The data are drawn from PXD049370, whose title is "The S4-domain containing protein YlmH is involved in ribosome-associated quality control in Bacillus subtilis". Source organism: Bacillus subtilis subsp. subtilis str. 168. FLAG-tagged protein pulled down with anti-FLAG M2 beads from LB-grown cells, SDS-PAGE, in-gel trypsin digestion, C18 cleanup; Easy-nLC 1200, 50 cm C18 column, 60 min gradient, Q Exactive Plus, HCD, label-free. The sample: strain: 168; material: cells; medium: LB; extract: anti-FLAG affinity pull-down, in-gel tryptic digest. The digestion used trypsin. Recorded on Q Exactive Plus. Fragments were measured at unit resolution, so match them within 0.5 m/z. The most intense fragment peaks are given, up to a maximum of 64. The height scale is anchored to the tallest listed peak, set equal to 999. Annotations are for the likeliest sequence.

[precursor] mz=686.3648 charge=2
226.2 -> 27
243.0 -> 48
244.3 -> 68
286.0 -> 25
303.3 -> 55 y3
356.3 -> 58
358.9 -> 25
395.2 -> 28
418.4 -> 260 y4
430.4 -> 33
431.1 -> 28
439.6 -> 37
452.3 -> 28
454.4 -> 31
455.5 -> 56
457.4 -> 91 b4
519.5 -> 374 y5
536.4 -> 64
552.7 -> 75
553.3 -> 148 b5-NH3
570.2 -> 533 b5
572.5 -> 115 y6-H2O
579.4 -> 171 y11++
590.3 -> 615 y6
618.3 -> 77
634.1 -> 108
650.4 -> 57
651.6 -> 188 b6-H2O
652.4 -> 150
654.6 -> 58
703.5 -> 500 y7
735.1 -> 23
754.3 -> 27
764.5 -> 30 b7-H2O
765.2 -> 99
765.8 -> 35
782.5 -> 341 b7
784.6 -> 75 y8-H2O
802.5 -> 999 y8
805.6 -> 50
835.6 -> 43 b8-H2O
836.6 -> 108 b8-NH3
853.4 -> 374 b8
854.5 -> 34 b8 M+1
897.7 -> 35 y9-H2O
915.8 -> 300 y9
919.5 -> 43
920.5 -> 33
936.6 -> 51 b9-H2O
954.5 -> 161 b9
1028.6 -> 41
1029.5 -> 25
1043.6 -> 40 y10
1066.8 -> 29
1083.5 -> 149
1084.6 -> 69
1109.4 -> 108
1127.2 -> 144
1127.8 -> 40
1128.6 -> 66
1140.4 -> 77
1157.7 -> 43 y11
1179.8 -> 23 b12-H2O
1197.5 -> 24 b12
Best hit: DVNQIVIATDAGR
Match confidence: 0.99
Modified residues: none; Monoisotopic mass: 1370.7154 Da; Error: -0.3 ppm; Intensity explained: 73%; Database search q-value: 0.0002; Protein: DNA topoisomerase 3 (topB, P96583); Location: 96-108; Organism: Bacillus subtilis; Stretches of unproven order: D1-V2, A11-G12